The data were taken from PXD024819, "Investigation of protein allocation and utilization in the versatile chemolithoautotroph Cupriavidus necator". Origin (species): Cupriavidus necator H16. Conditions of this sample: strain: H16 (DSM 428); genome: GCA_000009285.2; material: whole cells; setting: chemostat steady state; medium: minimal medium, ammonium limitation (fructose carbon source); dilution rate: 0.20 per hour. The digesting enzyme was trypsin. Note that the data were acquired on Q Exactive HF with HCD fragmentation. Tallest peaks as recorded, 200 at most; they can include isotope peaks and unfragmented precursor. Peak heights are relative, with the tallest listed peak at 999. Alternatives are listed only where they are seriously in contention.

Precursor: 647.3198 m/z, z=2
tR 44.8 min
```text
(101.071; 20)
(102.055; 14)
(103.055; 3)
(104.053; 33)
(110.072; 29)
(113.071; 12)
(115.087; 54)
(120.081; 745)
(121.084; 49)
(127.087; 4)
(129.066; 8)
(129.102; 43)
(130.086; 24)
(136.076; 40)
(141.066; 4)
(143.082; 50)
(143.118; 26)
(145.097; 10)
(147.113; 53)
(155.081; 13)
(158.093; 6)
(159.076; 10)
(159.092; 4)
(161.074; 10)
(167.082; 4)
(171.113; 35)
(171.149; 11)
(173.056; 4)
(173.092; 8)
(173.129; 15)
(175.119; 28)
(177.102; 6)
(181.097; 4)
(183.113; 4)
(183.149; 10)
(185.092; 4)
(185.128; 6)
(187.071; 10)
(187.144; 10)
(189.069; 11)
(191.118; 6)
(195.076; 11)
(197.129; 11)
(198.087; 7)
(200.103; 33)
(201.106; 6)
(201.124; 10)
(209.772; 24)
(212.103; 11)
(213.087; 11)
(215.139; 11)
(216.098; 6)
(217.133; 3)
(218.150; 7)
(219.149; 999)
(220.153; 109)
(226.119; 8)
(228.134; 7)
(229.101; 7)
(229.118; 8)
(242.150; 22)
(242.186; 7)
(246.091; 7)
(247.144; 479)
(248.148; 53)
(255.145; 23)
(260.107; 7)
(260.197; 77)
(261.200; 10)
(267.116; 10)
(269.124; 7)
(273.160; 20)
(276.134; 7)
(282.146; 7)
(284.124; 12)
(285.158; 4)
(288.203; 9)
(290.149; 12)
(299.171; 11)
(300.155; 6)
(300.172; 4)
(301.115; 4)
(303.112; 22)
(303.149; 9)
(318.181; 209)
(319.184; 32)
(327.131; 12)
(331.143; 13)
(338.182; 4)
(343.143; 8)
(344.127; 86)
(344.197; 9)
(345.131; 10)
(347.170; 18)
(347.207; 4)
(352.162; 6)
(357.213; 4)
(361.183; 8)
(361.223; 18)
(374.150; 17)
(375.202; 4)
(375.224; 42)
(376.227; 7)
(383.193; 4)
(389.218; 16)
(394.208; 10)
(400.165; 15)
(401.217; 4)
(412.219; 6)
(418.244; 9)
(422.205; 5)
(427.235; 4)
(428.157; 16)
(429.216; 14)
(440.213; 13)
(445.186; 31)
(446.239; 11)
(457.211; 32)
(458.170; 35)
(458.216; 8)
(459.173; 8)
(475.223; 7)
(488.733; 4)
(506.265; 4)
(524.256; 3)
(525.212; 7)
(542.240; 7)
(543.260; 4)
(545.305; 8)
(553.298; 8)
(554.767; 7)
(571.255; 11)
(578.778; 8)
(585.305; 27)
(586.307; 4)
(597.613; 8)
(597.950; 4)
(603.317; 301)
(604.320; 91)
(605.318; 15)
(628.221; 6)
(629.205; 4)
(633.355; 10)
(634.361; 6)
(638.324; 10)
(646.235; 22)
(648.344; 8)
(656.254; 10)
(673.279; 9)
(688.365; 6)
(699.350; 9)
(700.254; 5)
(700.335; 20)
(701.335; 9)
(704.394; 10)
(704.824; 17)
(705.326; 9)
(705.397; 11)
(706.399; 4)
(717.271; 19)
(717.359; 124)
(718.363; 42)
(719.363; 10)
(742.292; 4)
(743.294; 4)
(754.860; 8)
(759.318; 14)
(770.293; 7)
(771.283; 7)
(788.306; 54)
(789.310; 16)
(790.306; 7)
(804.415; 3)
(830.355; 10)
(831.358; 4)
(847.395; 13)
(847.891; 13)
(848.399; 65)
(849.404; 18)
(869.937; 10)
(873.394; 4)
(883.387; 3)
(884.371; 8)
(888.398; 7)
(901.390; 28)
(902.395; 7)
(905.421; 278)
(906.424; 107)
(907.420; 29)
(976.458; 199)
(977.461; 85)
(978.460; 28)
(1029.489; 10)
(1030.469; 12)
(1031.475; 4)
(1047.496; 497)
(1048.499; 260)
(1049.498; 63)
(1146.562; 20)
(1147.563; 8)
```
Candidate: FVAAGMNPMDLK 0.99
Molecular formula: C57H92N14O16S2
Calculated monoisotopic mass: 1292.6257 Da
Precursor mass error: -0.5 ppm
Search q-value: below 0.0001
Taxon: Cupriavidus necator
Order not shown by the fragments: none
Peak annotations:
147.113	y1
260.197	y2
375.224	y3
506.265	y4
603.317	y5
717.359	y6
848.399	y7
905.421	y8
976.458	y9
488.733	y9^2+
1047.496	y10
524.256	y10^2+
1146.562	y11
247.144	b2
318.181	b3
389.218	b4
446.239	b5
129.102	y1-H2O
130.086	y1-NH3
242.186	y2-H2O
357.213	y3-H2O
585.305	y5-H2O
699.350	y6-H2O
700.335	y6-NH3
888.398	y8-NH3
1029.489	y10-H2O
1030.469	y10-NH3
219.149	a2
361.223	a4
418.244	a5
101.071	AG-CO internal
115.087	AA-CO internal
129.066	AG internal
143.082	AA internal
143.118	VA-CO internal
161.074	GM-CO internal
171.113	VA internal
189.069	GM internal
200.103	AAG internal
201.106	PM-CO internal
201.124	DL-CO internal
212.103	NP internal
229.101	PM internal
229.118	DL internal
242.150	VAA internal
246.091	MN internal
260.107	AGM internal
299.171	VAAG internal
303.112	GMN internal
331.143	AAGM internal
343.143	MNP internal
344.127	PMD internal
374.150	AGMN internal
400.165	GMNP internal
457.211	PMDL internal
458.170	NPMD internal
104.053	imm. M
120.081	imm. F
121.084	imm. F iso1
220.153	a2 iso1
248.148	b2 iso1
261.200	y2 iso1
300.172	VAAG internal iso1
319.184	b3 iso1
345.131	PMD internal iso1
376.227	y3 iso1
458.216	PMDL internal iso1
459.173	NPMD internal iso1
586.307	y5-H2O iso1
604.320	y5 iso1
605.318	y5 iso2
701.335	y6-NH3 iso1
718.363	y6 iso1
719.363	y6 iso2
849.404	y7 iso1
906.424	y8 iso1
907.420	y8 iso2
977.461	y9 iso1
978.460	y9 iso2
1031.475	y10-NH3 iso1
1048.499	y10 iso1
1049.498	y10 iso2
1147.563	y11 iso1